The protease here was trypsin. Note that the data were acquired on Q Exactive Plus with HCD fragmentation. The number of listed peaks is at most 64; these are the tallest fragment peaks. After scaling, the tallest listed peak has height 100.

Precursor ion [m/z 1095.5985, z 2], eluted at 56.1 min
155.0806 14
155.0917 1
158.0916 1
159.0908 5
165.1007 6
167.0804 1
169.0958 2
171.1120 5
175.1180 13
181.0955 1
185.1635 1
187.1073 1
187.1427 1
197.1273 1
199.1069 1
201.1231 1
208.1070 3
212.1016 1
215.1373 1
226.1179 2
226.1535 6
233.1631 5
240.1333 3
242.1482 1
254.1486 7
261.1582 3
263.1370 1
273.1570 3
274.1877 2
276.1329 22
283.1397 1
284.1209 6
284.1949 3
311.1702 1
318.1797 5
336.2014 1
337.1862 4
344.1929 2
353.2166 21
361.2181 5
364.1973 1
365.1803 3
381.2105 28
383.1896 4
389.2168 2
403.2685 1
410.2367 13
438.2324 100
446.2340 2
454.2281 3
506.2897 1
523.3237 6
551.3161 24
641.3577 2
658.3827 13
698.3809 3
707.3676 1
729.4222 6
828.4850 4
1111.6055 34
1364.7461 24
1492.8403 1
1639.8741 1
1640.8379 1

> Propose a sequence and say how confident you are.
[Gln->pyro-Glu]-QGVIGLFQPGVPGEVAPSLSVR 99%

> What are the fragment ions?
175.1180,y1
274.1877,y2
361.2181,y3
658.3827,y6
729.4222,y7
828.4850,y8
1111.6055,y11
1364.7461,y14
1639.8741,y16
381.2105,b4
438.2324,b5
551.3161,b6
698.3809,b7
158.0916,y1-NH3
344.1929,y3-NH3
641.3577,y6-NH3
240.1333,a3
353.2166,a4
410.2367,a5
523.3237,a6
155.0806,int. PG
169.0958,int. AP
171.1120,int. IG
187.1073,int. SV
197.1273,int. VP
201.1231,int. SL
226.1179,int. QP
233.1631,int. LF-CO
254.1486,int. PGV
261.1582,int. LF
276.1329,int. FQ
283.1397,int. QPG
284.1209,int. PGE
284.1949,int. IGL
311.1702,int. GVPG
318.1797,int. GLF
383.1896,int. VPGE
389.2168,int. LFQ
446.2340,int. GLFQ
454.2281,int. PGEVA

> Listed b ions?
b4, b5, b6 and b7.